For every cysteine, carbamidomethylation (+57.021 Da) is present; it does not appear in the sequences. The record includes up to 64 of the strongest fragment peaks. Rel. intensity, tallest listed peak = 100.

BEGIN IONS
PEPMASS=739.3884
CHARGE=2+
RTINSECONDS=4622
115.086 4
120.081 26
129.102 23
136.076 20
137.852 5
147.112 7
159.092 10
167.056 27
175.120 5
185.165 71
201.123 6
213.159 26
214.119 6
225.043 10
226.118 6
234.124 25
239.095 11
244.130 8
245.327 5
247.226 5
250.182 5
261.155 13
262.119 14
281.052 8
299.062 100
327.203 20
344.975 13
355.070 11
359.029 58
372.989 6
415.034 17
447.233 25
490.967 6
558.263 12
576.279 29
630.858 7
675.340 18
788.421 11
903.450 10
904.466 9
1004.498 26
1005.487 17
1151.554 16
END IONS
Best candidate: LVNFTDLVEWNK [almost certain, 99%]
PTMs: none
Calculated monoisotopic mass: 1476.7613 Da
Matched intensity: 52%
Cleavages seen: 10 of 11
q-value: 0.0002
From protein: 1-(5-phosphoribosyl)-5-[(5-phosphoribosylamino)methylideneamino] imidazole-4-carboxamide isomerase (HIS6, Q9HFV5)
Protein positions: 262-273
Taxon: Candida albicans
Order taken from the database: L1-V2
Explained peaks: 147.112 [y1 +K], 261.155 [y2 +N], 447.233 [y3 +W], 576.279 [y4 +E], 675.340 [y5 +V], 788.421 [y6 +L], 903.450 [y7 +D], 1004.498 [y8 +T], 1151.554 [y9 +F], 213.159 [b2 +LV], 327.203 [b3 +N], 129.102 [y1-H2O], 244.130 [y2-NH3], 558.263 [y4-H2O], 185.165 [a2], 214.119 [int VN], 234.124 [int NF-CO], 262.119 [int NF], 120.081 [imm F], 159.092 [imm W]

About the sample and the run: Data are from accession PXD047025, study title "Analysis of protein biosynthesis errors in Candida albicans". Species of origin: Candida albicans. The study develops mass spectrometry and bioinformatics pipelines to detect low-level amino acid misincorporation across the Candida albicans proteome. It compares a wild-type strain with an engineered strain that misincorporates leucine at high levels at CUG codons. Each lysate was split into 8 gel fractions, and the fractions were reinjected using exclusion lists. The protease here was trypsin. Instrument for these spectra: Q Exactive.